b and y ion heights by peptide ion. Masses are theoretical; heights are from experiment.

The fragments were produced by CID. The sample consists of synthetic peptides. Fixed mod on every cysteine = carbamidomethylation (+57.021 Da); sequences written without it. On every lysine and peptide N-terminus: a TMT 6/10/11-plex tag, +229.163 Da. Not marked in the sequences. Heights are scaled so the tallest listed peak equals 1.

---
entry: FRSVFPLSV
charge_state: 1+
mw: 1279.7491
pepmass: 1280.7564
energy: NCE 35
mz_values: [377.2386,415.2551,533.3397,562.3235,620.3718,719.4402,866.5086,904.5251,963.5613,1076.6454,1163.6775]
intensity_values: [0.077,0.026,0.333,0.077,0.128,0.231,0.744,0.205,0.077,0.410,1.000]
annotation: ["b1","y4","b2","y5","b3","b4","b5","y8","b6","b7","b8"]

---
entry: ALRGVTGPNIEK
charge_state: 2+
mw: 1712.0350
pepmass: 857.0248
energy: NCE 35
mz_values: [301.2073,376.2757,414.2914,494.2873,505.3183,548.3273,570.3925,572.3322,604.8693,618.4024,627.4139,650.3828,669.3906,706.9248,726.4824,732.4453,827.5300,829.4981,884.5515,886.5195,981.6043,987.5672,1086.6356,1095.6472,1143.6571,1208.7313,1299.7582,1337.7739,1412.8423]
intensity_values: [0.170,0.760,0.130,0.060,0.400,0.120,0.310,0.040,0.080,0.210,0.100,0.080,0.460,0.100,0.190,0.040,0.350,0.470,0.130,0.540,0.040,0.530,0.070,0.200,0.700,0.210,0.070,1.000,0.050]
annotation: ["b1","y1","b2","y7++","y2","b9++","b3","y9++","b10++","y3","b4","y10++","b11++","y11++","b5","y4","b6","y5","b7","y6","b8","y7","y8","b9","y9","b10","y10","b11","y11"]

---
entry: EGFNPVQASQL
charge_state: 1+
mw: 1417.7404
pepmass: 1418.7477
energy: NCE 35
mz_values: [416.2343,546.2882,563.3027,677.3456,742.4094,774.3984,856.4523,873.4668,1001.5254,1003.5208,1060.5422,1072.5625,1159.5945,1287.6531]
intensity_values: [0.020,0.010,0.120,0.670,0.080,0.160,0.070,0.600,1.000,0.010,0.050,0.860,0.420,0.760]
annotation: ["b2","y5","b3","b4","y7","b5","y8","b6","b7","y9","y10","b8","b9","b10"]

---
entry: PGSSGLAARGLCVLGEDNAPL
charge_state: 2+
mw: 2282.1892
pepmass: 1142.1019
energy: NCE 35
mz_values: [471.2765,529.2617,558.3085,615.3300,678.8664,728.4140,742.8799,778.3985,784.9426,799.4511,813.4534,828.4098,834.9406,863.4512,870.4882,877.9747,906.9673,927.4782,935.4882,950.4833,978.9940,992.5096,1026.5894,1028.0282,1076.5546,1083.6108,1087.5088,1196.6949,1200.5929,1356.7256,1413.7155,1455.7939,1484.7526,1555.7897,1568.8781,1625.8995,1725.8953,1754.9420,1812.9272,1869.9690,1899.9592,1956.9807]
intensity_values: [0.038,0.019,0.038,0.038,0.038,0.113,0.038,0.019,0.189,0.094,0.076,0.038,0.076,0.094,0.057,0.283,0.038,0.057,1.000,0.076,0.113,0.585,0.264,0.868,0.264,0.113,0.283,0.057,0.038,0.038,0.057,0.094,0.057,0.057,0.151,0.057,0.057,0.038,0.057,0.038,0.038,0.038]
annotation: ["b3","y5","b4","b5","b12++","b6","y14++","y15++","b14++","b7","b15++","y8","y16++","y17++","b8","b16++","y18++","y9","b17++","y19++","y20++","b18++","b9","b19++","b20++","b10","y10","b11","y11","b12","y13","b13","y14","y15","b14","b15","y17","b16","y18","b17","y19","y20"]

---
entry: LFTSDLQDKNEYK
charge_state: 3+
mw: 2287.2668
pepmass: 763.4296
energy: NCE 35
mz_values: [343.2543,376.2757,490.3227,539.3391,570.3448,591.3704,627.8583,668.3817,678.4024,691.8876,748.4297,753.9321,782.4246,793.4293,805.9431,810.9535,849.4592,875.4748,899.9830,906.5134,957.0065,973.5172,1034.5720,1139.6825,1149.5989,1254.7095]
intensity_values: [0.110,0.060,0.070,0.170,1.000,0.040,0.070,0.050,0.030,0.040,0.590,0.090,0.070,0.450,0.040,0.090,0.080,0.160,0.180,0.040,0.060,0.480,0.060,0.040,0.440,0.020]
annotation: ["b1","y1","b2","y2","y5++","b3","y6++","y3","b4","y7++","y8++","b9++","y4","b5","y9++","b10++","y10++","b11++","y11++","b6","b12++","y12++","b7","y5","b8","y6"]

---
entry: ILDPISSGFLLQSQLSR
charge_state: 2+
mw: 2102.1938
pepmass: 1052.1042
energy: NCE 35
mz_values: [343.2543,456.3383,472.7798,571.3653,574.8248,590.3256,668.4180,718.3842,766.9252,781.5021,824.4387,831.4683,868.5341,944.5524,955.5662,1012.5876,1091.6207,1148.6422,1159.6560,1235.6743,1272.7401,1322.7063,1385.8242,1435.7904,1513.8827,1532.8431,1600.9148,1647.8701,1728.9734,1760.9541]
intensity_values: [0.060,0.070,0.010,0.870,0.040,0.030,0.030,0.050,0.020,0.070,0.020,0.030,0.030,0.040,0.020,0.150,0.020,0.060,0.010,0.040,0.040,0.110,0.040,0.020,0.040,1.000,0.010,0.070,0.010,0.080]
annotation: ["b1","b2","y8++","b3","y10++","y5","b4","y6","y14++","b5","y15++","y7","b6","y8","b7","b8","y9","y10","b9","y11","b10","y12","b11","y13","b12","y14","b13","y15","b14","y16"]

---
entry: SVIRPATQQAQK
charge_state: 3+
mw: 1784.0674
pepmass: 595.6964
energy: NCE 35
mz_values: [376.2757,416.2707,504.3343,529.3547,541.8296,550.8167,605.8589,641.3774,685.4558,705.4067,734.9435,782.5086]
intensity_values: [0.500,0.250,0.500,0.500,0.500,1.000,0.250,0.500,0.500,0.500,0.500,0.500]
annotation: ["y1","b2","y2","b3","b8++","y8++","b9++","b10++","b4","b11++","y11++","b5"]

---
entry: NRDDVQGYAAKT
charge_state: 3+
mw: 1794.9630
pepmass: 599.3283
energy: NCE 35
mz_values: [250.6608,308.1742,344.2131,365.6877,415.2219,477.3234,479.2512,484.2741,500.3142,507.7619,533.8083,548.3605,589.2936,591.3218,615.3412,619.3976,624.8121,660.3307,726.8859,730.3681,782.4610,829.4365,838.9597,839.4824,957.4951,967.5410,1014.5166,1066.6094,1177.5800,1181.6364,1248.6171,1319.6542]
intensity_values: [0.040,0.250,0.030,1.000,0.050,0.180,0.260,0.020,0.060,0.260,0.020,0.350,0.200,0.030,0.040,0.300,0.330,0.170,0.010,0.060,0.090,0.040,0.010,0.200,0.030,0.040,0.040,0.210,0.020,0.040,0.010,0.010]
annotation: ["b2++","b3++","b1","b4++","b5++","y2","b6++","y7++","b2","b7++","y8++","y3","b8++","y9++","b3","y4","b9++","b10++","y11++","b4","y5","b5","b11++","y6","b6","y7","b7","y8","b8","y9","b9","b10"]

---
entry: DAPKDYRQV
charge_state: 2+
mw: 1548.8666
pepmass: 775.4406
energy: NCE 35
mz_values: [345.1971,416.2343,493.2896,565.3093,567.8271,574.8212,603.3456,652.8718,680.3362,716.9011,870.5449,985.5718,1134.6469,1205.6840]
intensity_values: [0.080,0.030,0.040,1.000,0.040,0.010,0.870,0.100,0.020,0.080,0.010,0.910,0.040,0.110]
annotation: ["b1","b2","b5++","y4","y7++","b6++","y8++","b7++","y5","b8++","b4","b5","y7","y8"]

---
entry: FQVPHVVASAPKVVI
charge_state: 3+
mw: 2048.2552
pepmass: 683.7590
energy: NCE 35
mz_values: [392.7783,419.7423,469.2765,505.2972,518.8107,554.3292,556.8657,597.8453,604.3656,606.3999,633.3638,701.4184,723.4557,784.5494,837.0192,838.4773,855.5865,860.5192,937.5457,942.6185,1013.6556,1112.7241,1211.7925,1265.7203]
intensity_values: [0.037,0.704,0.667,0.086,0.444,1.000,0.025,0.309,0.222,0.049,0.346,0.025,0.025,0.938,0.012,0.074,0.148,0.012,0.025,0.272,0.210,0.222,0.049,0.012]
annotation: ["y5++","b5++","b6++","b2","b7++","b8++","y9++","b9++","b3","y10++","b10++","b4","y12++","y5","y14++","b5","y6","b12++","b6","y7","y8","y9","y10","b10"]

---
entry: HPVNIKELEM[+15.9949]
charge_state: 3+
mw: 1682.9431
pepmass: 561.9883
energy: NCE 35
mz_values: [166.0532,282.1788,295.0958,339.2003,367.2291,395.7423,408.1799,447.7438,464.2819,504.2859,537.2225,574.3712,638.8925,659.3679,677.3932,695.4346,759.9559,790.4773,894.4804,1007.5645,1121.6074]
intensity_values: [0.050,0.050,0.090,0.100,0.170,0.070,0.060,0.020,0.220,0.040,0.060,0.430,0.380,0.160,0.050,0.710,1.000,0.020,0.060,0.010,0.020]
annotation: ["y1","b3++","y2","b4++","b1","b5++","y3","y5++","b2","y6++","y4","b6++","b7++","y9++","b4","b8++","b9++","b5","y5","y6","y7"]

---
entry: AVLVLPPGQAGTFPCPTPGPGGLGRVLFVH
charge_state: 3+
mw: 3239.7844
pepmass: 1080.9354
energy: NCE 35
mz_values: [400.2757,402.2136,513.3598,515.2977,576.3378,604.8486,612.4282,614.3661,653.3749,703.8988,725.5123,752.4252,822.5651,827.4886,832.4405,880.9669,919.6178,940.5727,954.5011,976.6393,997.5942,1005.0249,1033.5356,1054.6156,1069.0542,1104.6979,1133.0835,1151.6683,1161.5942,1175.7350,1208.6898,1210.1206,1232.7565,1258.6470,1305.7427,1314.2201,1315.1890,1333.8041,1363.7543,1364.7233,1406.7903,1420.2964,1421.2653,1470.7994,1480.8726,1493.8306,1503.8430,1543.3647,1663.8737,1737.9559,1760.9265,1907.9949,1936.0564]
intensity_values: [0.100,0.020,0.240,0.040,0.030,0.020,0.490,0.030,0.190,0.030,1.000,0.110,0.060,0.080,0.050,0.400,0.050,0.070,0.110,0.040,0.090,0.090,0.100,0.090,0.040,0.050,0.020,0.090,0.050,0.080,0.030,0.050,0.050,0.660,0.290,0.030,0.150,0.080,0.030,0.060,0.030,0.120,0.080,0.030,0.170,0.150,0.130,0.220,0.030,0.030,0.230,0.020,0.030]
annotation: ["b2","y3","b3","y4","y11++","y12++","b4","y5","y13++","y14++","b5","y15++","b6","y7","y16++","y17++","b7","y8","y18++","b8","y9","y19++","y20++","y10","y21++","b9","y22++","y11","y23++","b10","y12","y24++","b11","y25++","y13","b25++","y26++","b12","b26++","y27++","y14","b27++","y28++","y29++","b13","b28++","y15","b29++","y16","b15","y17","y18","b17"]

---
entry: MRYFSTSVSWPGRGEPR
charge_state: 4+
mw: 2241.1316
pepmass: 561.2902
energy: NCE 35
mz_values: [175.1190,272.1717,551.7812,595.6417,601.3155,614.3369,644.8315,657.6630,664.8389,690.0139,708.3549,737.8712]
intensity_values: [0.010,0.140,0.020,0.020,0.020,0.030,0.050,1.000,0.020,0.020,0.010,0.020]
annotation: ["y1","y2","b7++","b13+++","b8++","y5","b9++","b15+++","y12++","b16+++","y13++","b10++"]

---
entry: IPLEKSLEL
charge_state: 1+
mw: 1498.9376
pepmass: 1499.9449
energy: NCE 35
mz_values: [553.3911,682.4337,818.5185,947.5611,1039.6915,1126.7236,1157.6979,1239.8077,1368.8502]
intensity_values: [0.010,0.050,0.090,0.030,0.130,0.120,1.000,0.180,0.530]
annotation: ["b3","b4","y5","y6","b5","b6","y8","b7","b8"]